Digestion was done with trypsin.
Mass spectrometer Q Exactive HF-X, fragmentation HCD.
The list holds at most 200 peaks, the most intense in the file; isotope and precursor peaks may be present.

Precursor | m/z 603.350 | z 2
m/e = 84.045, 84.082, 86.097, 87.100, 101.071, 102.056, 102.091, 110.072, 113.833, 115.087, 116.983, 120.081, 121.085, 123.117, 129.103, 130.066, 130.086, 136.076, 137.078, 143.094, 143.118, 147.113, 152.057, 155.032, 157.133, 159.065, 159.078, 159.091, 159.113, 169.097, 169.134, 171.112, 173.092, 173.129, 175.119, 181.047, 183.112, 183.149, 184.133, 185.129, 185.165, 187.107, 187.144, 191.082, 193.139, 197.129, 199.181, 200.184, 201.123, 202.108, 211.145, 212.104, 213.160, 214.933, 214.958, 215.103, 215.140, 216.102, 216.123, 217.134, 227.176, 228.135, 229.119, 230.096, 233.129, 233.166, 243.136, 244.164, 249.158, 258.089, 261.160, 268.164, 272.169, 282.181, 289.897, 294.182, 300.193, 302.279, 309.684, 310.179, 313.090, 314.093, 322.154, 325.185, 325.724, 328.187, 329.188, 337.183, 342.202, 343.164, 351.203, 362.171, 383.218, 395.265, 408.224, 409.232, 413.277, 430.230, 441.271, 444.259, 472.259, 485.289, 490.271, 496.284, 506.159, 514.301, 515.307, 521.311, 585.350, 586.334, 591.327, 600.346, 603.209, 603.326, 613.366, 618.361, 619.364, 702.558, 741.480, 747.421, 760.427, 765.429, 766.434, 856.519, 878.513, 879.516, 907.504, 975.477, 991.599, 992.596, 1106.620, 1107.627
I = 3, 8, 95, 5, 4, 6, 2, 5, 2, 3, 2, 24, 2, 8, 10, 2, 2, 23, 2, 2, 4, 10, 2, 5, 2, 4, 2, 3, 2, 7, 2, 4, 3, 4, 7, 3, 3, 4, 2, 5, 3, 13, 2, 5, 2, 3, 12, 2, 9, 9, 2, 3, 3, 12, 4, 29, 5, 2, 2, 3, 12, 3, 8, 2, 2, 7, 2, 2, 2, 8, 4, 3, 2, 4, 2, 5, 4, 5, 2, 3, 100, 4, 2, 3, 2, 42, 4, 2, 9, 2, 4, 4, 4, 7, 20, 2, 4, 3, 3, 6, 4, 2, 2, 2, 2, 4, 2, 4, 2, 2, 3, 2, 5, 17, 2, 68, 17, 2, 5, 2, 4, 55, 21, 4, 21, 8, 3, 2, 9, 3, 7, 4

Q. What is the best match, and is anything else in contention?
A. VDLLFPIGGFK, confident

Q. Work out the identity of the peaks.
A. 147.11 y(1), 294.18 y(2), 351.20 y(3), 408.22 y(4), 521.31 y(5), 261.16 y(5)^2, 618.36 y(6), 309.68 y(6)^2, 765.43 y(7), 383.22 y(7)^2, 878.51 y(8), 991.60 y(9), 1106.62 y(10), 215.10 b(2), 328.19 b(3), 441.27 b(4), 129.10 y(1)-18, 130.09 y(1)-17, 310.18 b(3)-18, 187.11 a(2), 300.19 a(3), 413.28 a(4), 143.12 internal IG-28, 171.11 internal IG, 183.15 internal PI-28, 199.18 internal LL-28, 201.12 internal DL-28, 211.15 internal PI, 227.18 internal LL, 228.14 internal IGG, 229.12 internal DL, 268.16 internal PIG, 325.19 internal PIGG, 342.20 internal DLL, 472.26 internal PIGGF, 84.08 imm. K-17, 86.10 imm. L/I, 120.08 imm. F, 87.10 imm. L/I isotope, 121.09 imm. F isotope, 200.18 internal LL-28 isotope, 329.19 b(3) isotope, 619.36 y(6) isotope, 766.43 y(7) isotope, 879.52 y(8) isotope, 992.60 y(9) isotope, 1107.63 y(10) isotope

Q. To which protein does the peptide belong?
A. PsbP C-terminal domain-containing protein (Esi_0056_0058, D8LPY6), residues 310 to 320.

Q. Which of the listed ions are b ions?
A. b2, b3 and b4.